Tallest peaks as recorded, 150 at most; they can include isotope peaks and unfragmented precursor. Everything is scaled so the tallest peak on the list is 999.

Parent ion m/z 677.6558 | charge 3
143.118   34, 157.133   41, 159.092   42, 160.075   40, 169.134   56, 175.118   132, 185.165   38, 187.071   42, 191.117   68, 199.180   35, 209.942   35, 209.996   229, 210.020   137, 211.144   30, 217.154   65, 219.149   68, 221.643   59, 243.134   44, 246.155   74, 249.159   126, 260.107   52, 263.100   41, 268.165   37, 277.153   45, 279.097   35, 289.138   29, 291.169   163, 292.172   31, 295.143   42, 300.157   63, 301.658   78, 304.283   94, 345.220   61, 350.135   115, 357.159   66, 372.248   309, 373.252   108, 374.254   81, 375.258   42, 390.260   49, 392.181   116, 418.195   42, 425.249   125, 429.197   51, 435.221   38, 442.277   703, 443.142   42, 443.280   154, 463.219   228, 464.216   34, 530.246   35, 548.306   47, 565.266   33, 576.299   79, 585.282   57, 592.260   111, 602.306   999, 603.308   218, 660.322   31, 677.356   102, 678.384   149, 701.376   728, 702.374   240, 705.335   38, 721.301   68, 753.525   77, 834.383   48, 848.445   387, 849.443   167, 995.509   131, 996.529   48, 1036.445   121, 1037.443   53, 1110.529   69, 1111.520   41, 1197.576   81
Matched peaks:
y1 +R 175.118
y2 +A 246.155
y3 +V 345.220
y4 +P 442.277
y4++ 221.643
y5 +C[Carbamidomethyl] 602.306
y5++ 301.658
y6 +V 701.376
y7 +F 848.445
y8 +F 995.509
y9 +D 1110.529
y10 +S 1197.576
b2 +IY 277.153
b3 +D 392.181
b4 +A 463.219
b5 +I 576.299
b6 +E 705.335
b7 +E 834.383
b9 +SD 1036.445
y4-NH3 425.249
y5-NH3 585.282
a2 249.159
a4 435.221
a5 548.306
internal DA 187.071
internal IE 243.134
internal VC[Carbamidomethyl] 260.107
internal DF 263.100
internal PVA 268.165
internal YD 279.097
internal FF 295.143
internal DAI 300.157
internal YDA 350.135
internal VC[Carbamidomethyl]P 357.159
internal DAIE 429.197
y4 isotope 443.280
y5 isotope 603.308
y6 isotope 702.374
y7 isotope 849.443
b9 isotope 1037.443
Plausible peptides:
#1 IYDAIEESDFFVC[Carbamidomethyl]PVAR (confident)
Modified residues: carbamidomethylation on C13; Chemical formula: C92H135N21O29S; Calculated mass: 2029.9455 Da; Bonds covered: 15 of 16; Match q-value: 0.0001; Protein match: phosphoserine transaminase (TGGT1_218780, S7V1C2); Location: 340-356; Taxon: Toxoplasma gondii; Measured neutral mass: 2029.946 Da

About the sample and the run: Sample: Toxoplasma gondii GT1. The study characterises Daughter Cell Scaffold proteins (DCS1, DCS2, PP2A-B2/DCS3) needed for cytokinetic abscission in Toxoplasma gondii tachyzoites. HA-tagged auxin-degradable strains and the parental Tir1 strain were used in anti-HA co-immunoprecipitations, with input and bound fractions analysed by mass spectrometry to find interacting partners. Conditions of this sample: material: tachyzoites. The protein sample was treated with trypsin for digestion. MS instrument: Q Exactive.